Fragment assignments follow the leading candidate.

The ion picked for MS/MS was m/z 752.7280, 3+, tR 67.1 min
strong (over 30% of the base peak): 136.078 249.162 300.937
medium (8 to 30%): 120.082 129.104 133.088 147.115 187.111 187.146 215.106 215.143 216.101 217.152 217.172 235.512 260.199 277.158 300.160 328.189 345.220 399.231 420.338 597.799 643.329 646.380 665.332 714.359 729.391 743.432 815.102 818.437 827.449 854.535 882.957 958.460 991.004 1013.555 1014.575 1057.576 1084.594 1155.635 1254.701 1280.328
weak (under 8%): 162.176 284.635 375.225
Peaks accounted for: [(120.082, "immonium F"), (129.104, "y(1)-H2O"), (136.078, "immonium Y"), (147.115, "y(1)"), (187.111, "int(SV)"), (216.101, "int(SQ)"), (249.162, "a(2)"), (260.199, "y(2)"), (277.158, "b(2)"), (375.225, "y(3)"), (643.329, "y(5)"), (714.359, "y(6)"), (818.437, "y(15)^2"), (827.449, "y(7)"), (882.957, "y(16)^2"), (1013.555, "y(9)"), (1084.594, "y(10)"), (1155.635, "y(11)"), (1254.701, "y(12)")]
Sequence: YLSQEFAYVAASVLAMHDIK
Confidence in the match: 0.99
PTMs: none
Molecular formula: C104H158N24O30S
Calculated monoisotopic mass: 2255.1296 Da
Precursor mass error: +14.4 ppm
Intensity explained: 54%
Bonds covered: 13 of 19
Measured neutral mass: 2255.162 Da

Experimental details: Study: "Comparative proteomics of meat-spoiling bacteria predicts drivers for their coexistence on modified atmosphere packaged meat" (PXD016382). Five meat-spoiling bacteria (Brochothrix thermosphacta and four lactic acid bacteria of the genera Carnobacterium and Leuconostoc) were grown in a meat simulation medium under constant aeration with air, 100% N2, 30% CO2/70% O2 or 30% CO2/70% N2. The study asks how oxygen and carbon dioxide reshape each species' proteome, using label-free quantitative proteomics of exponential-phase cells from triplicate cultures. Experimental condition: material: bacterial cells; medium: meat simulation medium; time: exponential growth phase. Enzyme: trypsin. Measured on Q Exactive HF-X (HCD).